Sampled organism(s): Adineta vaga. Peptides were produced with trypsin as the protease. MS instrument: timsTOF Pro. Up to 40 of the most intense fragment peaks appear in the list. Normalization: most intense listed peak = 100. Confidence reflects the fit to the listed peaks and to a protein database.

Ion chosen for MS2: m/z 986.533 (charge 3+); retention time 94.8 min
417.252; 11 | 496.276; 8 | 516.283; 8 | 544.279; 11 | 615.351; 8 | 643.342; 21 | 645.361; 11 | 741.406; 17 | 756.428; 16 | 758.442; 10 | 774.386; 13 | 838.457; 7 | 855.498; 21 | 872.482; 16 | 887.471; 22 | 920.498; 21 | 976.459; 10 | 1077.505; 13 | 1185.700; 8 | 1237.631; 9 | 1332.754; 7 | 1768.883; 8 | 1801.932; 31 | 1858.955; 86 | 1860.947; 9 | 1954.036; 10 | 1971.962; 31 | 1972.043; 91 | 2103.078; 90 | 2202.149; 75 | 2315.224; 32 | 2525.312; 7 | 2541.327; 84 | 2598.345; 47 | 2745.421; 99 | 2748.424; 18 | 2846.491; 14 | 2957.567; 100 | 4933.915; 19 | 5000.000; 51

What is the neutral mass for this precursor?
Neutral mass = 3 × (m/z − 1.00728) = 2956.577 Da.

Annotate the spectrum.
2957.567 p | 2745.421 y25 | 1972.043 y18 | 2103.078 y19 | 1858.955 y17 | 2541.327 y23 | 2202.149 y20 | 2598.345 y24 | 2315.224 y21 | 1801.932 y16 | 855.498 b8 | 643.342 b6 | 756.428 b7 | 872.482 y8 | 645.361 y6 | 417.252 b4 | 758.442 y7 | 1954.036 y18-H2O | 615.351 a6 | 1332.754 y12

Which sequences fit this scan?
IVFGPELVMLGPDEQFTVLNLSGEKPK, probability 99%

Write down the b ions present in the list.
b4, b6, b7 and b8.

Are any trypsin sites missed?
Zero missed sites.